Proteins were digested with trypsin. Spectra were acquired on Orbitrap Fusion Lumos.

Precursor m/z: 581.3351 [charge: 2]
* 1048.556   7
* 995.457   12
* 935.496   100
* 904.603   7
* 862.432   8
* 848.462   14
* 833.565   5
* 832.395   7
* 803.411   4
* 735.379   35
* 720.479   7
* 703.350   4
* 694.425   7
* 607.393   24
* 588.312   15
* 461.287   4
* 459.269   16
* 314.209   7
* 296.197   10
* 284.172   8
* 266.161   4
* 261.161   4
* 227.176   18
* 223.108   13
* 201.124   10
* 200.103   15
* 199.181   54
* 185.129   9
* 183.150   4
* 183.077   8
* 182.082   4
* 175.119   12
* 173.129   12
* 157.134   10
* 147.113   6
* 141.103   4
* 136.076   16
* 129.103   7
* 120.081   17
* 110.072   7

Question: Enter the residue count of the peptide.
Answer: 10 residues.

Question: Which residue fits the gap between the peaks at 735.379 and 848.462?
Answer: Between the peaks lies a gap of 113.083, matching leucine or isoleucine (L/I), for which the residue mass is 113.084.

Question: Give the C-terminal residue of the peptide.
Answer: That is arginine (R).

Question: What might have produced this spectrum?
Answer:
1. LISLFEGINR (firm)

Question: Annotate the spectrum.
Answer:
- y1 +R, 175.119
- y4 +GIN, 459.269
- y5 +E, 588.312
- y6 +F, 735.379
- y7 +L, 848.462
- y8 +S, 935.496
- b2 +LI, 227.176
- b3 +S, 314.209
- b3-H2O, 296.197
- a2, 199.181
- internal-IS-CO, 173.129
- internal-IS, 201.124
- internal-LF, 261.161
- F immonium, 120.081
Apparently also in the isolation window: AQFLM[+15.9949]TQALLPLLHK, 3+, precursor 580.67. Ions: y1 147.113, b2 200.103, y2 284.172, y5 607.393, y6 720.479, y7 833.565, y8 904.603